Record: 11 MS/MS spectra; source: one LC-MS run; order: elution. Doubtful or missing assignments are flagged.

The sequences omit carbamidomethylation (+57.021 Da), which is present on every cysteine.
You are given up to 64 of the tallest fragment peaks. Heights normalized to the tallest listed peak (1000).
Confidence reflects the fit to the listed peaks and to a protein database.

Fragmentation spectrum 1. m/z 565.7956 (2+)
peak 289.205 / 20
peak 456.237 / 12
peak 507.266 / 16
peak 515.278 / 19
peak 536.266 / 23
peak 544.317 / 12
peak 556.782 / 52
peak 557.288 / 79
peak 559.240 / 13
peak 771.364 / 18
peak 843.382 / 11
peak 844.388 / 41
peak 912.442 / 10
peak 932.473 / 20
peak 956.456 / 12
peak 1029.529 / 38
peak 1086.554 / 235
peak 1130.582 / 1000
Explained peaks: 932.473 -> y7 | 1029.529 -> y8 +P | 515.278 -> y8²⁺ | 843.382 -> b7 | 956.456 -> b8 +L | 556.782 -> parent-H2O²⁺ | 557.288 -> parent-NH3²⁺ | 1130.582 -> parent
Suggested sequence: TPTEERELR 90%
Mass error: +3.4 ppm | Cleavages seen: 4 of 8

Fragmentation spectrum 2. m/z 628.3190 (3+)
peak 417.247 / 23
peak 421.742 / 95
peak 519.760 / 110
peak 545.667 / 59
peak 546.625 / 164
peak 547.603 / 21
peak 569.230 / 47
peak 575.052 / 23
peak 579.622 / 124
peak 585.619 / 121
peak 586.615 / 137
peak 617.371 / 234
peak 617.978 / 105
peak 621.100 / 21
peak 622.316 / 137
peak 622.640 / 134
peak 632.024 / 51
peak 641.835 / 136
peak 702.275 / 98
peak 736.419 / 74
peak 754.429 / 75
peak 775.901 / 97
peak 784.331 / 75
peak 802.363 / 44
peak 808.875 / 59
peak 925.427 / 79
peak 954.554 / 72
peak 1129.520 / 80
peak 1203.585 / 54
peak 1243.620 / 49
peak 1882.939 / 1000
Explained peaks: 617.371 -> y5 | 754.429 -> y6 +H | 954.554 -> y8 +LS | 1129.520 -> b10 | 736.419 -> y6-H2O | 569.230 -> b5-NH3 | 622.316 -> parent-H2O³⁺ | 622.640 -> parent-NH3³⁺ | 1882.939 -> parent
Suggested sequence: NDNNKDVELSHTVNRK 60%

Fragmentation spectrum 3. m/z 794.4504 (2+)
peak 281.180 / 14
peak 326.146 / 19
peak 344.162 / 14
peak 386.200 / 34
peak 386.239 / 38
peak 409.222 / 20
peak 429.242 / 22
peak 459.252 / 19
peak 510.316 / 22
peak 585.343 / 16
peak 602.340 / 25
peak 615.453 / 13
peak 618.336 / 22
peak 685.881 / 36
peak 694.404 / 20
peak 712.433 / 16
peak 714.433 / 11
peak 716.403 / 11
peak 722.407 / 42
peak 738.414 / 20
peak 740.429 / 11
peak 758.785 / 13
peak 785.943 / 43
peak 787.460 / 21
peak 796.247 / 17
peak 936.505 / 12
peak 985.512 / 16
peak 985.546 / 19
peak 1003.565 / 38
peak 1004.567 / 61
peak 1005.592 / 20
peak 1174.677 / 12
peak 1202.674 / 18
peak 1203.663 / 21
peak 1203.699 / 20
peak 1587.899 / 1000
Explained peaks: 386.239 -> y4 | 712.433 -> y8 | 1003.565 -> y11 +PGH | 694.404 -> y15²⁺ | 386.200 -> b4 | 585.343 -> b6 +AK | 1202.674 -> b13 | 685.881 -> b15²⁺ +PA | 785.943 -> parent-NH3²⁺ | 1587.899 -> parent
Suggested sequence: LSQGAKPGHGGVLPAAK 90%
Mass error: -1.9 ppm | Cleavages seen: 6 of 16

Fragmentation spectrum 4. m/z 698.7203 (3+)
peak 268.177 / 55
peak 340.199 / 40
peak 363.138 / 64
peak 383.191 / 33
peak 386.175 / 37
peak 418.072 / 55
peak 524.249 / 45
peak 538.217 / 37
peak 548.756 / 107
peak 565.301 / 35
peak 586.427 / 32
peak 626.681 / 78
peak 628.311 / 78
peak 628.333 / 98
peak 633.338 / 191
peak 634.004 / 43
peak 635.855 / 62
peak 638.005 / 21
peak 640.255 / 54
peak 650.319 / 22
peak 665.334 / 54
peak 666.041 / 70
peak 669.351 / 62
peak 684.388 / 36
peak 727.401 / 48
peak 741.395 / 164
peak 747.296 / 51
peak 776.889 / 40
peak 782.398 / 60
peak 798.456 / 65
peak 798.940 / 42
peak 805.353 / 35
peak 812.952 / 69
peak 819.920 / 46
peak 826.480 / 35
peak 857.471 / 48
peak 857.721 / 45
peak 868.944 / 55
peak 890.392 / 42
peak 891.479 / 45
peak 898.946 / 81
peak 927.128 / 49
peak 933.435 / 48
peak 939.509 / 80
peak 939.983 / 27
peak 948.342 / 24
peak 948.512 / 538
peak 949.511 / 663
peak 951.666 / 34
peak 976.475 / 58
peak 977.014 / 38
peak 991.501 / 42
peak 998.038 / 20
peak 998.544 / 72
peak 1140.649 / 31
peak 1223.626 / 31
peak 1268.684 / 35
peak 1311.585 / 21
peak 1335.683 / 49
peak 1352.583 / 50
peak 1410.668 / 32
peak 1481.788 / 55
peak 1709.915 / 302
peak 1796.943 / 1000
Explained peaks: 586.427 -> y5 | 1268.684 -> y11 | 684.388 -> y12²⁺ +V | 1481.788 -> y13 +N | 741.395 -> y13²⁺ | 1709.915 -> y15 +DI | 1796.943 -> y16 +S | 948.512 -> y17²⁺ +V | 998.038 -> y18²⁺ +V | 727.401 -> b7 | 826.480 -> b8 +V | 939.509 -> y17-H2O²⁺ | 939.983 -> y17-NH3²⁺
Suggested sequence: VVVSDINVEHGEETVKVIK 90%
Mass error: +1.1 ppm | Cleavages seen: 8 of 18

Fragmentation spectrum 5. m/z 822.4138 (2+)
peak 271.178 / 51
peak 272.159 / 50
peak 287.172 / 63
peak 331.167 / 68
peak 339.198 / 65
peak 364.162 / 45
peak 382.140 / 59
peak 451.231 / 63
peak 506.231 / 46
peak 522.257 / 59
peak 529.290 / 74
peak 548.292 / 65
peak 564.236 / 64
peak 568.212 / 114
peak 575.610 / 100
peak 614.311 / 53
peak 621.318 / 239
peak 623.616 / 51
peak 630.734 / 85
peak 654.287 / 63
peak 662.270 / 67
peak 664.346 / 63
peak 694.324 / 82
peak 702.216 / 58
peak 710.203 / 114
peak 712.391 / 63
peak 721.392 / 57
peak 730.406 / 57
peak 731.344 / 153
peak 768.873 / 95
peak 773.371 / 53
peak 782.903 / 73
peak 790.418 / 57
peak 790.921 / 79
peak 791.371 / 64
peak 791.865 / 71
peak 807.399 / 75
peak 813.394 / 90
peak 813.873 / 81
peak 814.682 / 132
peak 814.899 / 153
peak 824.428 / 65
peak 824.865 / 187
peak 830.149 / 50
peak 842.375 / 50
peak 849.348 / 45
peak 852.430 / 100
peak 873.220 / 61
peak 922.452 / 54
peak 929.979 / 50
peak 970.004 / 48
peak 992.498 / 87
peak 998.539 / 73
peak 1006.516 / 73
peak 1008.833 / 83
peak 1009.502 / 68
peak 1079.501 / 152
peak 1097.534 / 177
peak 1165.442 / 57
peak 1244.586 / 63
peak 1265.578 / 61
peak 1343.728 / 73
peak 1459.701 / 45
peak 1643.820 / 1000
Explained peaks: 522.257 -> y5 | 621.318 -> y6 +V | 1097.534 -> y10 | 1244.586 -> y11 +F | 1459.701 -> y13 +SQ | 272.159 -> b3 +ALS | 694.324 -> b6 +QFM(+15.99) | 331.167 -> y3-NH3 | 1079.501 -> y10-H2O | 813.394 -> parent-H2O²⁺ | 1643.820 -> parent
Suggested sequence: ALSQFM(+15.99)VMVVSSNSK 90%; or ALSQFMVM(+15.99)VVSSNSK 10%
Mass error: +4.4 ppm | Cleavages seen: 7 of 14

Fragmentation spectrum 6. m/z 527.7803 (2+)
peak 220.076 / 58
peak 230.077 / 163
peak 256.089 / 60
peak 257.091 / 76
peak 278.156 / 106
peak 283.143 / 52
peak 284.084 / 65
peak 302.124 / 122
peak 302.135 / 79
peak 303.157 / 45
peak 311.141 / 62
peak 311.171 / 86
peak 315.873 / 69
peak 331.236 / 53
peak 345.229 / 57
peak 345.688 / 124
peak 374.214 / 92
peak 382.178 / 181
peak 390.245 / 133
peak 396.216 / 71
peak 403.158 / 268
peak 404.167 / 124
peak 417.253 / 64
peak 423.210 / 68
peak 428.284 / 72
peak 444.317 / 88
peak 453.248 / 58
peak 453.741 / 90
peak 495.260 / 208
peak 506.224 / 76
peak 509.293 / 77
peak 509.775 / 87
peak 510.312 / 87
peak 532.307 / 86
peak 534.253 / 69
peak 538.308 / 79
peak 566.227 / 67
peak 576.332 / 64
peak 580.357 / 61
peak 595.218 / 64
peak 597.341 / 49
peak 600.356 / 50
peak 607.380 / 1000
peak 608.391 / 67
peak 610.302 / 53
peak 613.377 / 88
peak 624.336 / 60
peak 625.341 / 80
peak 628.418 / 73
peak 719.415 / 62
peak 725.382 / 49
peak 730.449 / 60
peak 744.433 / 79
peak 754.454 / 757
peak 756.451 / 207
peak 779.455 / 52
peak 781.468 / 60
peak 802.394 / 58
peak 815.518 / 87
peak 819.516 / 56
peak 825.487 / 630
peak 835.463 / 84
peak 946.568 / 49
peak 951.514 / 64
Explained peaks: 331.236 -> y3 +LAK | 444.317 -> y4 +L | 607.380 -> y5 +Y | 754.454 -> y6 +F | 825.487 -> y7 +A | 230.077 -> b2 +DN | 284.084 -> b3-NH3 | 382.178 -> internal AFY | 495.260 -> internal AFYL
Suggested sequence: DNAFYLLAK 99%
Mass error: -3.3 ppm | Cleavages seen: 5 of 8

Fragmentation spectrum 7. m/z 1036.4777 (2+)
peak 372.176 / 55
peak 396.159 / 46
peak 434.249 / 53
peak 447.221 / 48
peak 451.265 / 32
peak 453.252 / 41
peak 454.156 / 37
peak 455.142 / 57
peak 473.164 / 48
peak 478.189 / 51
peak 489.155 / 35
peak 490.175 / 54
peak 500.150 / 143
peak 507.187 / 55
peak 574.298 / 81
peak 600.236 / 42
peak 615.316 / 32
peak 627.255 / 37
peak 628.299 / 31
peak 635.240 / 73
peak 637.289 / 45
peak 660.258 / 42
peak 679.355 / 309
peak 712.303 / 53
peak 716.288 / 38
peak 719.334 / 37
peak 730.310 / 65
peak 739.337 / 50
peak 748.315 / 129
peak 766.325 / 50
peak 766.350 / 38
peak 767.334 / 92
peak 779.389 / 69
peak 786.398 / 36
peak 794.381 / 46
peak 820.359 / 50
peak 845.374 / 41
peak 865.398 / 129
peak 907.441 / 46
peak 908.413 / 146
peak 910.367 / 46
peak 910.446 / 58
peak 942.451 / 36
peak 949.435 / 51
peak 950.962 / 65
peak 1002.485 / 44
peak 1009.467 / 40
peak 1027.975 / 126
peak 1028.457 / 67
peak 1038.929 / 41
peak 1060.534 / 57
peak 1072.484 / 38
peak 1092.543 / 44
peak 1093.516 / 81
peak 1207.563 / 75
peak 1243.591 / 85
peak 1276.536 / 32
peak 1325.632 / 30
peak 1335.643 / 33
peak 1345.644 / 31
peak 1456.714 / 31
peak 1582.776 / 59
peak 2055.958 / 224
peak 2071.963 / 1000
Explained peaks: 451.265 -> y3 +YIR | 679.355 -> y6 +GNG | 794.381 -> y7 +D | 908.413 -> y8 +N | 1092.543 -> y10 +LA | 1207.563 -> y11 +D | 1582.776 -> y14 +YIV | 907.441 -> y17²⁺ +SSG | 490.175 -> b5 | 766.325 -> b7 +YI | 865.398 -> b8 +V | 1093.516 -> b10 +DL | 635.240 -> b6-H2O | 748.315 -> b7-H2O | 1027.975 -> parent-NH3²⁺ | 2071.963 -> parent
Suggested sequence: EESSGYIVDLANDGNGYIR 99%
Mass error: -4.1 ppm | Cleavages seen: 10 of 18

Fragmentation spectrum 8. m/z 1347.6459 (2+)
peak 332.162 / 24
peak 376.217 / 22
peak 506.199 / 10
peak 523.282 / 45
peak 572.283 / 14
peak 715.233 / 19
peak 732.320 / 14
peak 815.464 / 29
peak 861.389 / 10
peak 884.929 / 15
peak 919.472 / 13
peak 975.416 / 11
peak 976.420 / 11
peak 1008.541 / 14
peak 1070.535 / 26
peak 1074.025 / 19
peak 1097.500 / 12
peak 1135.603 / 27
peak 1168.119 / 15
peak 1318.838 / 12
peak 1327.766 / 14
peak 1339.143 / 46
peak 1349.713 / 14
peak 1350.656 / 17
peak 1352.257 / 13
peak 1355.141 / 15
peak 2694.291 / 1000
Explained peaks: 376.217 -> y4 | 523.282 -> y5 +F | 1135.603 -> y11 | 732.320 -> b6 | 975.416 -> b8 +QD | 1339.143 -> parent-NH3²⁺ | 976.420 -> b8 iso1
Suggested sequence: CVNMNLQDDNEILQSGNLIFAGTK 60%

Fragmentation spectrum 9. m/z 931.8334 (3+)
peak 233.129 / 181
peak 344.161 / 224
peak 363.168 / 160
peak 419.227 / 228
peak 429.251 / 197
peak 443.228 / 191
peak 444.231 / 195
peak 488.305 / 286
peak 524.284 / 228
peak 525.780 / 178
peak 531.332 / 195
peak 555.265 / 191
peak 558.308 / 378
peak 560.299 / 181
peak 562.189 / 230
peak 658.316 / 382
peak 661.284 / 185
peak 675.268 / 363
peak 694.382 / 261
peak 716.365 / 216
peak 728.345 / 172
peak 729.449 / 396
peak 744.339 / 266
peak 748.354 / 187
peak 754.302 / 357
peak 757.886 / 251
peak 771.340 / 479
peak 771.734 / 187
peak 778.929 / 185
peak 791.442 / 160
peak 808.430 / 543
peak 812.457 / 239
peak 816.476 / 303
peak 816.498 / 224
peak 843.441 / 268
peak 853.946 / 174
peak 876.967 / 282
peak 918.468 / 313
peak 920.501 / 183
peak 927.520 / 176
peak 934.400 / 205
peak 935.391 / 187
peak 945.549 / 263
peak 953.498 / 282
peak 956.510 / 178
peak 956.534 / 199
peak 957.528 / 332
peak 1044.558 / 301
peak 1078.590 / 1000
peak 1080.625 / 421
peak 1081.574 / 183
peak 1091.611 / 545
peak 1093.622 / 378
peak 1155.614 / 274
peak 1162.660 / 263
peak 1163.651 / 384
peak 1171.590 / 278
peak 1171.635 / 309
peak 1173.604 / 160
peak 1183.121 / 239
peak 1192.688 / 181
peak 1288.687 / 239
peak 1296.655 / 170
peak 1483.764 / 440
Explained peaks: 488.305 -> y4 | 729.449 -> y6 +QL | 816.476 -> y7 +S | 1091.611 -> y9 +FQ | 1162.660 -> y10 +A | 1183.121 -> y22²⁺ | 429.251 -> b4 | 843.441 -> b9 | 956.510 -> b10 +I | 1171.590 -> b12 +SQ | 927.520 -> y8-NH3 | 1081.574 -> y19-H2O²⁺
Suggested sequence: AFPIGAGQTISQPYTVAFQSQLLEVK 90%
Mass error: +1.2 ppm | Cleavages seen: 9 of 25

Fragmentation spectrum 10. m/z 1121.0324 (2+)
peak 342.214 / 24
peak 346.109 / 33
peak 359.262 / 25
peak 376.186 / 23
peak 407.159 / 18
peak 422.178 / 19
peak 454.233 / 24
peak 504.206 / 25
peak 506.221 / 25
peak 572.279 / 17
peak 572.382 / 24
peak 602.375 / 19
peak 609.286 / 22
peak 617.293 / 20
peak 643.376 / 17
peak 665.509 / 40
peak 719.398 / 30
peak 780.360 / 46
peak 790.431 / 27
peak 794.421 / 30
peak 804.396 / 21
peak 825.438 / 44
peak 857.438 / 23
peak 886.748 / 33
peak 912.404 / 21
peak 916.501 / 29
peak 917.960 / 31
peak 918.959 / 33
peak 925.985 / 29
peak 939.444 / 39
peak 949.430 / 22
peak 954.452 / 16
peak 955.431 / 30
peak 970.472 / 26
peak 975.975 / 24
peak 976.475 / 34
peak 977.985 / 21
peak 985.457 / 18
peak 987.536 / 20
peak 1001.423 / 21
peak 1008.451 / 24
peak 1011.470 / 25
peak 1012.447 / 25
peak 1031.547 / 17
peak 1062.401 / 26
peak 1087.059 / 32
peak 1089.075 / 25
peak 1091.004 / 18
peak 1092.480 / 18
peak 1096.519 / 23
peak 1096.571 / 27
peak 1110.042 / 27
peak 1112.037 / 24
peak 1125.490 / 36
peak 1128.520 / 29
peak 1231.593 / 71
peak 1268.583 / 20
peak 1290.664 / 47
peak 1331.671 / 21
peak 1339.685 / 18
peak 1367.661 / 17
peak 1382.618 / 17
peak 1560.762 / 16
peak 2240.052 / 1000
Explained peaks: 602.375 -> y6 | 916.501 -> y10 | 987.536 -> y11 +A | 1231.593 -> y13 +ED | 917.960 -> y18²⁺ | 407.159 -> b3 +YEN | 504.206 -> b4 +P | 617.293 -> b5 +L | 780.360 -> b6 +Y | 1382.618 -> b12 | 1112.037 -> parent-H2O²⁺
Suggested sequence: YENPLYMVEDAGAADLISGGR 90%
Mass error: +3.7 ppm | Cleavages seen: 9 of 20

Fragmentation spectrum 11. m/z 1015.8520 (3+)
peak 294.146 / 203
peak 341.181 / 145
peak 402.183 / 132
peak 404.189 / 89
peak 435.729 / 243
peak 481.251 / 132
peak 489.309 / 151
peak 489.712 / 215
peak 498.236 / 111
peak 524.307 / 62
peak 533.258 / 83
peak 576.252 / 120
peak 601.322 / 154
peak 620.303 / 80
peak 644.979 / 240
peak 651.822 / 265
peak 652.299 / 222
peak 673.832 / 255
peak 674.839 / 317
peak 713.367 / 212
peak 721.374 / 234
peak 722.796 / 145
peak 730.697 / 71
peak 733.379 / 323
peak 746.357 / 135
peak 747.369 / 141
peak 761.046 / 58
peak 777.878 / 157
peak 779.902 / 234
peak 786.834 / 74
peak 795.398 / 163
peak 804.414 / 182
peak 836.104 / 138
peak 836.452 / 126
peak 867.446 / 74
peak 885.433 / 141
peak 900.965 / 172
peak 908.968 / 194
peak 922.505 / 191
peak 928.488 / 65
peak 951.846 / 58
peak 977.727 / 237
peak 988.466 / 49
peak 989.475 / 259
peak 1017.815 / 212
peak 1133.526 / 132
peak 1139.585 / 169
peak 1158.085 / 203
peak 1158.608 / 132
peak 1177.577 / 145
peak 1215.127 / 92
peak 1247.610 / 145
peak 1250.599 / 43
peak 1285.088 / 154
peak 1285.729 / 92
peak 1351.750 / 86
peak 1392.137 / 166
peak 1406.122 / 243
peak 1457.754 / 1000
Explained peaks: 533.258 -> y4 | 733.379 -> y6 +LS | 1247.610 -> y12 | 1457.754 -> y14 +PL | 900.965 -> y17²⁺ +TLE | 402.183 -> b3 +CIQ | 576.252 -> b5 +SS | 746.357 -> b7 +GI | 988.466 -> b9 +EL
Suggested sequence: CIQSSGIELSGLTLEPLASADAVLSQEEK 90%
Mass error: +3.9 ppm | Cleavages seen: 9 of 28

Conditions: Biological source: Flavobacterium johnsoniae. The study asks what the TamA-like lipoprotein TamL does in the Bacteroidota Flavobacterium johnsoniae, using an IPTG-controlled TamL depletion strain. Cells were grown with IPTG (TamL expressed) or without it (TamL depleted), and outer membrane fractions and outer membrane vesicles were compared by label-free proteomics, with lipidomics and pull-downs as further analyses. Sample details: medium: CYE medium. Digestion of the proteins employed trypsin. Acquisition instrument: timsTOF Pro.